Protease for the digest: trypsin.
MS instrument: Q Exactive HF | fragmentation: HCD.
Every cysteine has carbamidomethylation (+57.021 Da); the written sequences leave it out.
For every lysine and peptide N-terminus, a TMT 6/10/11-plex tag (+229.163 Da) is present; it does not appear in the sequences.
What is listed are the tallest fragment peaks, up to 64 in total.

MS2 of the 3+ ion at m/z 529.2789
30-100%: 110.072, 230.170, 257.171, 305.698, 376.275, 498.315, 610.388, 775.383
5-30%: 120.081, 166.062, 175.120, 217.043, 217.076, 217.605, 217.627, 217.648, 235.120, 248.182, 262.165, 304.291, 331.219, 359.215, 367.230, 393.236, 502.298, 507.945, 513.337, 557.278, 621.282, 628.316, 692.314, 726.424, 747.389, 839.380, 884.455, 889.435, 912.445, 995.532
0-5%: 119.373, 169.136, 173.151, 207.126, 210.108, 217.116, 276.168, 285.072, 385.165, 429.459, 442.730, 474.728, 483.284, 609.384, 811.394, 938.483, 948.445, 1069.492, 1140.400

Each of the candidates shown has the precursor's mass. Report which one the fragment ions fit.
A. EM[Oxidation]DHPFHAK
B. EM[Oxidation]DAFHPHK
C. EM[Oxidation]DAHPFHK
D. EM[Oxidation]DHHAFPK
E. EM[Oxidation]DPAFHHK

Final answer: B, EM[Oxidation]DAFHPHK. b and y ions matched in the spectrum: 4 for A, 10 for B, 7 for C, 4 for D and 6 for E.

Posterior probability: 0.99
Fragment annotation: 376.275 y1; 513.337 y2; 257.171 y2^2; 610.388 y3; 305.698 y3^2; 483.284 y6^2; 359.215 b1; 621.282 b3; 692.314 b4; 839.380 b5; 557.278 b3-CH4SO; 628.316 b4-CH4SO; 775.383 b5-CH4SO; 912.445 b6-CH4SO; 331.219 a1; 507.945 parent-CH4SO^3; 207.126 internal-HP-CO; 235.120 internal-HP; 110.072 Imm-H; 120.081 Imm-F; 230.170 cleaved tag